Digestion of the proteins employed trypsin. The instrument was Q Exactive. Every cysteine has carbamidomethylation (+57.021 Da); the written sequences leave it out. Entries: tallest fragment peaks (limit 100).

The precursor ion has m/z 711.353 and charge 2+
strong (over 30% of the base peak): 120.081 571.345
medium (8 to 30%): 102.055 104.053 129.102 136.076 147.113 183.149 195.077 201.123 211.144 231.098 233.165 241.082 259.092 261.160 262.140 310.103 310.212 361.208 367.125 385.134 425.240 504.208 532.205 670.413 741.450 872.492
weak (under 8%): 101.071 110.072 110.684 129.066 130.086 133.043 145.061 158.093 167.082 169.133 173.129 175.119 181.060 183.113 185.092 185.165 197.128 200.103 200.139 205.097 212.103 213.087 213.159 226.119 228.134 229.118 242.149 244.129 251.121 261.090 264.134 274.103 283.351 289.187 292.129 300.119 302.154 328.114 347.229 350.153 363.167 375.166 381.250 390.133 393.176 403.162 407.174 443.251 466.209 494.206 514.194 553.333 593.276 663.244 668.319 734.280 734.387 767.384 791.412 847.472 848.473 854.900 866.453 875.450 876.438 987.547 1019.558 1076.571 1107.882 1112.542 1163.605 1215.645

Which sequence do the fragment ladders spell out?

The precursor has m/z 711.353 and charge 2+, which gives a neutral mass of 1420.691 Da.

y series, reading in from the C-terminus, initial value water plus a proton (19.018):
y1 147.113: +128.095 = K
y2 262.140: +115.027 = D
y3 361.208: +99.068 = V
y5 571.345: +210.137 = a gap that could be L/I + P
y6 670.413: +99.068 = V
y7 741.450: +71.037 = A
y8 872.492: +131.042 = M
y9 1019.558: +147.066 = F
y10 1076.571: +57.013 = G
y11 1163.605: +87.034 = S
Beyond the last y ion, up to the whole peptide (MH+): 258.09 = perhaps E + E

Together the steps give [258.09]SGFMAV[210.137]VDK, with each open stretch written as its mass.

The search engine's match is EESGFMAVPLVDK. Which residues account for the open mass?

The gap of 258.09 is EE, calculated 258.085.
The gap of 210.137 is PL, calculated 210.137.
Whole peptide: calculated 1420.691 Da, measured 1420.691.

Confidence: very high, 99%
Peak labels:
- y(1), 147.113
- y(2), 262.140
- y(3), 361.208
- y(5), 571.345
- y(6), 670.413
- y(7), 741.450
- y(8), 872.492
- y(9), 1019.558
- y(10), 1076.571
- y(11), 1163.605
- b(2), 259.092
- y(1)-H2O, 129.102
- y(1)-NH3, 130.086
- y(2)-H2O, 244.129
- y(5)-H2O, 553.333
- b(2)-H2O, 241.082
- b(3)-H2O, 328.114
- b(4)-H2O, 385.134
- b(5)-H2O, 532.205
- b(6)-H2O, 663.244
- b(7)-H2O, 734.280
- a(1), 102.055
- a(2), 231.098
- int. SG, 145.061
- int. VP-CO, 169.133
- int. PL-CO, 183.149
- int. LV-CO, 185.165
- int. VP, 197.128
- int. GF, 205.097
- int. PL, 211.144
- int. LV, 213.159
- int. ESG, 274.103
- int. SGF, 292.129
- int. MAV, 302.154
- int. VPL, 310.212
- int. FMA, 350.153
- int. AVPL, 381.250
- int. GFMA, 407.174
- int. PLVD, 425.240
- immonium M, 104.053
- immonium F, 120.081